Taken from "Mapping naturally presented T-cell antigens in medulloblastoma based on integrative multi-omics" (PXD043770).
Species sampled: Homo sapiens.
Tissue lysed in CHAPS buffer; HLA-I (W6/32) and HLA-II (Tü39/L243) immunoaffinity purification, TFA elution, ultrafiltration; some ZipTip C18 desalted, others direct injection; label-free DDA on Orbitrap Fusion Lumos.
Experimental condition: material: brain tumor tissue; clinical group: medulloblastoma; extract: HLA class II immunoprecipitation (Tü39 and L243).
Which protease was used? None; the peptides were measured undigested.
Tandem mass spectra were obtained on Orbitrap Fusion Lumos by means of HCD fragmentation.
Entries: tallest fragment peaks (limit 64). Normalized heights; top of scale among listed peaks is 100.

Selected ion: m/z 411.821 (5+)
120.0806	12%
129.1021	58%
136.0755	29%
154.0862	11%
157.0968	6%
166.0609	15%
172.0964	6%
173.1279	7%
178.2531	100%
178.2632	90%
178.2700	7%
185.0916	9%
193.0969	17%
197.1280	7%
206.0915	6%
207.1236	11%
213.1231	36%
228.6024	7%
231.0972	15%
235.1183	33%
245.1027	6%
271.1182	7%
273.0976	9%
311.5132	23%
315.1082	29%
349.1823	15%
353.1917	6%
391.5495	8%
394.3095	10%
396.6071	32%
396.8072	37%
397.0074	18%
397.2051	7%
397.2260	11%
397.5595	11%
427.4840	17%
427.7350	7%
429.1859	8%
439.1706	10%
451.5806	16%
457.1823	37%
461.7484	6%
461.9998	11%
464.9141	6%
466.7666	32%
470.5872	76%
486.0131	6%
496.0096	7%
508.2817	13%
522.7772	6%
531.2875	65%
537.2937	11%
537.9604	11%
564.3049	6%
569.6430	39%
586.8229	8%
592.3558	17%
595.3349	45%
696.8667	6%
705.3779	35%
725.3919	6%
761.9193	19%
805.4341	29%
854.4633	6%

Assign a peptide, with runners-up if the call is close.
NPHPSLGYKEIRKGESRS - secure

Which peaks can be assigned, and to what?
- 470.5872: y12^3
- 531.2875: y9^2
- 595.3349: y10^2
- 705.3779: y12^2
- 466.7666: y8^2
- 805.4341: y14^2
- 136.0755: immonium Y
- 311.5132: y8^3
- 761.9193: y13^2
- 451.5806: y11^3
- 349.1823: y3
- 508.2817: y13^3
- 537.2937: y14^3
- 397.5595: y10^3 iso1
- 397.2260: y10^3
- 586.8229: y10-NH3^2
- 429.1859: b4-NH3
- 464.9141: b12^3
- 522.7772: y9-NH3^2
- 696.8667: b12^2

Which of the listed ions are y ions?
y3, y8, y9, y10, y11, y12, y13 and y14.

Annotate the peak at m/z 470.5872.
The signal at m/z 470.5872 is annotated y12^3: the last 12 residues (GYKEIRKGESRS), charge 3+.

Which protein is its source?
Chromogranin-A (CHGA, P10645), residues 255 to 272.